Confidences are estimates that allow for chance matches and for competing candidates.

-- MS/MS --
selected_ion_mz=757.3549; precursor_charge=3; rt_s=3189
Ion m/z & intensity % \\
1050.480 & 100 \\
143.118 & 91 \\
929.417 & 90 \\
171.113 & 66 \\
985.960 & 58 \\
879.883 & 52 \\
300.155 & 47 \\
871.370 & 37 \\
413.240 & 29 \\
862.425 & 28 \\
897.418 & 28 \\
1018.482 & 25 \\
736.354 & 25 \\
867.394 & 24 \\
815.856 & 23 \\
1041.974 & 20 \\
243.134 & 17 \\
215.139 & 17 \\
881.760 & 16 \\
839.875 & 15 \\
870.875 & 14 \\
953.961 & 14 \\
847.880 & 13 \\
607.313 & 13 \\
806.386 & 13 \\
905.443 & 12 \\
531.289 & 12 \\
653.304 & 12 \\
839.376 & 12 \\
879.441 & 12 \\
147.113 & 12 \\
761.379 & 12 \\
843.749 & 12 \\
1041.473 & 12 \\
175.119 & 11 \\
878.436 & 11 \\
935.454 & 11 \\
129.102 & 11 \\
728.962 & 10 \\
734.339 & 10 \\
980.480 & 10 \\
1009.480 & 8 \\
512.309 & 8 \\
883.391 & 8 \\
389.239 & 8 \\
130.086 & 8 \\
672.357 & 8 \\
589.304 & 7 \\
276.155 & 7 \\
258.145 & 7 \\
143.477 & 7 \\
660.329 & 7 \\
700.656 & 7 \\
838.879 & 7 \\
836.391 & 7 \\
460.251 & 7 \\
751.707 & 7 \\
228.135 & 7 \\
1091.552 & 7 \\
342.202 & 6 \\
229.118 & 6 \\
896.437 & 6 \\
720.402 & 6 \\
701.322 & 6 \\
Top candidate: AVELVQM(diox)DEDKLMEAM(ox)IEK (0.90)
Calculated monoisotopic mass: 2269.0528 Da; Error: -4.4 ppm; Share of listed intensity explained: 77%; Backbone bonds with an ion: 13 of 18; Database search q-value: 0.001; Protein's organism: Caenorhabditis elegans
Identified fragments: y1 147.113, y2 276.155, y3 389.239, y5 607.313, y6 736.354, y7 867.394, y8 980.480, y12 2+ 734.339, y13 2+ 815.856, y14 2+ 879.883, y15 2+ 929.417, y16 2+ 985.960, y17 2+ 1050.480, y17 3+ 700.656, b2 171.113, b3 300.155, b4 413.240, b5 512.309, y1-H2O 129.102, y1-NH3 130.086, y2-H2O 258.145, y5-H2O 589.304, y6-CH4SO 672.357, y9-NH3 1091.552, y14-CH4SO 2+ 847.880, y14-H2O 2+ 870.875, y14-NH3 2+ 871.370, y15-CH4SO 2+ 897.418, y16-CH4SO 2+ 953.961, y17-CH4SO 2+ 1018.482, y17-H2O 2+ 1041.473, y17-NH3 2+ 1041.974, a2 143.118, internal-EL-CO 215.139, internal-VQ 228.135, internal-VE 229.118, internal-EL 243.134, internal-VEL 342.202

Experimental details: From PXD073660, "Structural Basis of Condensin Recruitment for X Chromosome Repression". The sample was sourced from Caenorhabditis elegans. The study asks how the C. elegans dosage compensation condensin IDC is recruited to the X chromosomes and identifies SDC-3 as an adaptor binding the DPY-27 elbow. Purified recombinant condensin IDC subcomplexes and SDC-3 fragments were cross-linked with BS3 and analysed by cross-linking mass spectrometry to support cryo-EM structural modelling. The sample: treatment: BS3 cross-linking; dose: 0.5 mM BS3; extract: in-gel trypsin digest of cross-linked bands. Protease used: trypsin. Instrument of acquisition: Orbitrap Ascend.